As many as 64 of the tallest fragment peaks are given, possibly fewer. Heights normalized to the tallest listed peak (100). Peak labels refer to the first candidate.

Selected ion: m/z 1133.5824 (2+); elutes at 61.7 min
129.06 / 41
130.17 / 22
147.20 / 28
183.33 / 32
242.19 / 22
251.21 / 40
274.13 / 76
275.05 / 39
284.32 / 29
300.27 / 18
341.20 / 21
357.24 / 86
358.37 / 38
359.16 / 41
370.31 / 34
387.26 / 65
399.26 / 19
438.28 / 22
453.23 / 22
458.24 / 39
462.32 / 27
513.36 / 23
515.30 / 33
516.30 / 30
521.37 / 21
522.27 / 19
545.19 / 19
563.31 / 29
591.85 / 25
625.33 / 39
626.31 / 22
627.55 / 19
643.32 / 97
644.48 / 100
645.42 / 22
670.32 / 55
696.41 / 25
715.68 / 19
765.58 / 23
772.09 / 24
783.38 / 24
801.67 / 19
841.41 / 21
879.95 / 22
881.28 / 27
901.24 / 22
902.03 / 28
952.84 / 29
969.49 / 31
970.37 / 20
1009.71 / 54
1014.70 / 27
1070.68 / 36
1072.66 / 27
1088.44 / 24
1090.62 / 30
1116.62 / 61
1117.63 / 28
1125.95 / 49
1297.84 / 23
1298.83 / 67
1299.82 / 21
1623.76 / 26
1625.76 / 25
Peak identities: y1+ 147.20, y3+ 357.24, y4+ 458.24, y9+ 1014.70, y12+ 1297.84, y15+ 1623.76, b3+ 274.13, b4+ 387.26, b5+ 515.30, b6+ 643.32, b9+ 969.49, y1-H2O+ 129.06, y2-H2O+ 242.19, y7-NH3+ 783.38, y10-H2O++ 563.31, y11-H2O++ 591.85, b6-H2O+ 625.33, a4+ 359.16, b9+ M+1 970.37
Peptide: TGDLKQPNDPGEITNEVTPIK
Reliability: likely
Other candidates: TGDLKQPNDPGELTNEVTPIK (unlikely)
Measured neutral mass: 2265.150 Da

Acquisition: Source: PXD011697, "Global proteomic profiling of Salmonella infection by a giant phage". The sample: organism: Salmonella enterica serovar Typhimurium; material: cells; medium: M9CA medium with glucose. The peptides result from digestion with trypsin. The experiment used Orbitrap Fusion Lumos as its mass spectrometer. Low-resolution MS/MS; allow 0.5 m/z on fragment masses.